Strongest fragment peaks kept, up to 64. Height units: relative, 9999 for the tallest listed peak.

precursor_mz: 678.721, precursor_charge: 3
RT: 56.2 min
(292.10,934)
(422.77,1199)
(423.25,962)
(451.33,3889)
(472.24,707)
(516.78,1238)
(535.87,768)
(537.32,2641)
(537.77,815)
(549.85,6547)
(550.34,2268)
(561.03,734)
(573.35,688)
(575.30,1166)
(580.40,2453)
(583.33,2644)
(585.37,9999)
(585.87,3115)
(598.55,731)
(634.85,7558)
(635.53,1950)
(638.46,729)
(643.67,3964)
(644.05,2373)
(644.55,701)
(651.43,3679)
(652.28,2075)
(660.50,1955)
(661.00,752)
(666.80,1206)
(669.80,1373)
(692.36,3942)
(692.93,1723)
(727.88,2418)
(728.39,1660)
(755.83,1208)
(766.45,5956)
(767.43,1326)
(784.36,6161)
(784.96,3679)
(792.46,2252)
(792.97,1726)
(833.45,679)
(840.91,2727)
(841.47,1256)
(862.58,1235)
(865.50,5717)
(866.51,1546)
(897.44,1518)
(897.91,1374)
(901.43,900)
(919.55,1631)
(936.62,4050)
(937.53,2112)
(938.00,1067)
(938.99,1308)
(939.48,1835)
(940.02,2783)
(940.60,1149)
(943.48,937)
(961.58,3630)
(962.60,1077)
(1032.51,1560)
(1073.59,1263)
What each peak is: 451.33 -> y1 | 472.24 -> b6-H2O++ | 537.32 -> y7++ | 549.85 -> b7++ | 580.40 -> y2 | 585.37 -> b8++ | 634.85 -> b9++ | 651.43 -> y3 | 652.28 -> y3 iso1 | 692.36 -> b10++ | 727.88 -> b11++ | 766.45 -> y4 | 767.43 -> y4 iso1 | 792.46 -> b12++ | 862.58 -> b5 | 865.50 -> y5 | 866.51 -> y5 iso1 | 919.55 -> y6-NH3 | 936.62 -> y6 | 937.53 -> y6 iso1 | 961.58 -> b6 | 962.60 -> b6 iso1 | 1073.59 -> y7
Suggested sequence: (tmtpro)-TQNLTVHAVDAEK(tmtpro) [firm]
Modifications: a TMTpro tag on the N-terminus and a TMTpro tag on K13
Calculated monoisotopic mass: 2033.1402 Da
Matched intensity: 54%
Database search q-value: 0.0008
Protein match: Large ribosomal subunit protein uL3 (rplC, A0A291QEC9)
Location: 176-188
Species: Streptomyces formicae
Measured neutral mass: 2033.141 Da
Termini: one end was not made by the enzyme
Order taken from the database: T1-T5

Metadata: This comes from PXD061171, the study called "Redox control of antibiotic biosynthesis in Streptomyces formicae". The sample material stems from Streptomyces formicae. Conditions of this sample: material: whole-cell biomass; medium: SFM agar; time: 5 days growth. The digestion used trypsin. Spectra were acquired by CID fragmentation; the instrument was Orbitrap Eclipse. The fragment scans are low resolution (about ±0.5 m/z).